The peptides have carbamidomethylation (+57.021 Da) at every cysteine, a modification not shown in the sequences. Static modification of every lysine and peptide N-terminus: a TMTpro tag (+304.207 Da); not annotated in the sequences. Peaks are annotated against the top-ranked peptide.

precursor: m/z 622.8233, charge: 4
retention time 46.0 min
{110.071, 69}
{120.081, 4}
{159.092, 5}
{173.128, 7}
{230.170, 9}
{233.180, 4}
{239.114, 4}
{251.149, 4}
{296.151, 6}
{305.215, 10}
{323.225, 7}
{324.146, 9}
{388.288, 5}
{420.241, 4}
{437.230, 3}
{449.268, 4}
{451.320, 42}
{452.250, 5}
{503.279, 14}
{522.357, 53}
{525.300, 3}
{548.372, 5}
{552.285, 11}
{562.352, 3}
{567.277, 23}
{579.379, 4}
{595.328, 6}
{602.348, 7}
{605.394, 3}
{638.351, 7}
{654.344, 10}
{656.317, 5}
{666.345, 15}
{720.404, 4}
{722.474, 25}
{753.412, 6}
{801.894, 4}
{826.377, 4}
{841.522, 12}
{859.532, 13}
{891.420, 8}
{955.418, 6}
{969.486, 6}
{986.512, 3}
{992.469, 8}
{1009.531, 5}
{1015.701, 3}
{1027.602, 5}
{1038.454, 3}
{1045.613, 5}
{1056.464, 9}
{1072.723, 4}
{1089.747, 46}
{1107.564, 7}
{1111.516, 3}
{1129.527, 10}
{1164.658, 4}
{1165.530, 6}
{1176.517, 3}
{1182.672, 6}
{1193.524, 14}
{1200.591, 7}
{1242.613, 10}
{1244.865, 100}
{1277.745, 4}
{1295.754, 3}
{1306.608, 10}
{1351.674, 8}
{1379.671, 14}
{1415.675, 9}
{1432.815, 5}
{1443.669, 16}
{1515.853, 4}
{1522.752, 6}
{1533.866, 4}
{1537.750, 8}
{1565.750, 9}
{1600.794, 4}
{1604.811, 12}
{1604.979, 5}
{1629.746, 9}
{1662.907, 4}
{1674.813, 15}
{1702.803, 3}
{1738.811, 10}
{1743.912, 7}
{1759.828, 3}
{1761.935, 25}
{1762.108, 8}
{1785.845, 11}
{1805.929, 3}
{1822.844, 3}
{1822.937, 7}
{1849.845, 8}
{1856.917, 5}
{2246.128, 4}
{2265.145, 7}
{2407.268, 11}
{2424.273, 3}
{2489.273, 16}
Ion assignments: y(1) = 451.320, y(2) = 522.357, y(4) = 722.474, y(5) = 859.532, y(6) = 1045.613, y(7) = 1182.672, y(8) = 1295.754, y(9) = 1432.815, y(10) = 1533.866, y(11) = 1662.907, y(12) = 1822.937, b(1) = 452.250, b(2) = 567.277, b(3) = 666.345, b(4) = 826.377, b(5) = 955.418, b(6) = 1056.464, b(7) = 1193.524, b(8) = 1306.608, b(9) = 1443.669, b(10) = 1629.746, b(13)³⁺ = 656.317, y(5)-H2O = 841.522, y(6)-H2O = 1027.602, y(7)-H2O = 1164.658, y(8)-H2O = 1277.745, y(10)-H2O = 1515.853, b(2)-CH4SO = 503.279, b(3)-CH4SO = 602.348, b(5)-CH4SO = 891.420, b(6)-CH4SO = 992.469, b(6)-H2O = 1038.454, b(7)-CH4SO = 1129.527, b(8)-CH4SO = 1242.613, b(9)-CH4SO = 1379.671, b(10)-CH4SO = 1565.750, b(11)-CH4SO = 1702.803, b(12)-H2O = 1849.845, a(3) = 638.351, a(7) = 1165.530, a(9) = 1415.675, int. TH = 239.114, int. HL = 251.149, int. HW-CO = 296.151, int. HW = 324.146, int. LHW = 437.230, immonium H = 110.071, immonium W = 159.092, cleaved tag = 305.215
ID: M(ox)DVCETHLHWHTVAK [0.99]
Modified residues: oxidation on M1
Calculated mass: 2487.2648 Da
Precursor mass error: -0.3 ppm
Explained intensity: 54%
Bond coverage: 13 of 14
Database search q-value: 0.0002
Organism: Rattus norvegicus
Precursor neutral mass: 2487.264 Da

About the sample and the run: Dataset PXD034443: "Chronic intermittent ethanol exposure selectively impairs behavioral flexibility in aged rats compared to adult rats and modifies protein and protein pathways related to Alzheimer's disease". Material from Rattus norvegicus was analysed. The sample: material: hippocampus; time: young adult (8 weeks old at start); tmt mix: ethanol gavage and water gavage rats; fraction: 1. The proteins had been digested by trypsin. The peptides were measured on Q Exactive HF.